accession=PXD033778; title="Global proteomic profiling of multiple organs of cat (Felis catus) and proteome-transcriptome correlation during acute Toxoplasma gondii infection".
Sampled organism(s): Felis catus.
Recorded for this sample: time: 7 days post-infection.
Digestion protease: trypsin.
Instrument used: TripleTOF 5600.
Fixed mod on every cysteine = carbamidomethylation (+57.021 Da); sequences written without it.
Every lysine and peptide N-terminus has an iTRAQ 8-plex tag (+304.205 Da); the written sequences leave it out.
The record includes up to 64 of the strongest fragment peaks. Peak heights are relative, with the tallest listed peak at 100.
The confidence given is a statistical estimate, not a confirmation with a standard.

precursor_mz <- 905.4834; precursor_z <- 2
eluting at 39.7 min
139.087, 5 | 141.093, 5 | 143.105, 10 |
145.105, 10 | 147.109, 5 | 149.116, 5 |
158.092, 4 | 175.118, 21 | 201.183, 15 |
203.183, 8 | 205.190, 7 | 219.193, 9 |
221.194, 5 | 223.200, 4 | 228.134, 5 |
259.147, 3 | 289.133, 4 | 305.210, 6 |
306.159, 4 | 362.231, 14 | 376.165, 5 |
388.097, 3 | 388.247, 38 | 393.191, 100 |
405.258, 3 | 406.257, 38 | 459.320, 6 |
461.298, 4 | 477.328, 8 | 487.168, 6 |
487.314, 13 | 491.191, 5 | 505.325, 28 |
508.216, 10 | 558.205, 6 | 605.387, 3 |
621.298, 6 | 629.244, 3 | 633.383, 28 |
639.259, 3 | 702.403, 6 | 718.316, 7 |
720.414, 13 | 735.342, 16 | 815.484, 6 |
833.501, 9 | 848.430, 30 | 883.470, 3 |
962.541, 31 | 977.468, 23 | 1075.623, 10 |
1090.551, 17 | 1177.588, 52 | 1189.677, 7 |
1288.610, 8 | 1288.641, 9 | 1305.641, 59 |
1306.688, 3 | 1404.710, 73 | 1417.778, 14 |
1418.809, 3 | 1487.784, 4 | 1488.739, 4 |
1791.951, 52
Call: TVQSLEINLDSMR [0.99]
Modifications: only the fixed ones | Molecular formula: C69[13C]7H132N21[15N]O26S | Monoisotopic mass: 1808.9609 Da | Bond coverage: 12 of 12 | Stretches of unproven order: none
Assigned peaks: {"175.12": "y1", "306.16": "y2", "393.19": "y3", "508.22": "y4", "621.30": "y5", "735.34": "y6", "848.43": "y7", "977.47": "y8", "1090.55": "y9", "1177.59": "y10", "1305.64": "y11", "1404.71": "y12", "406.26": "b1", "505.33": "b2", "633.38": "b3", "720.41": "b4", "833.50": "b5", "962.54": "b6", "1075.62": "b7", "1189.68": "b8", "1417.78": "b10", "158.09": "y1-17", "289.13": "y2-17", "376.17": "y3-17", "491.19": "y4-17", "718.32": "y6-17", "1288.61": "y11-17", "487.31": "b2-18", "702.40": "b4-18", "815.48": "b5-18", "1487.78": "b11-17", "477.33": "a2", "605.39": "a3", "228.13": "int VQ", "305.21": "tag ion"}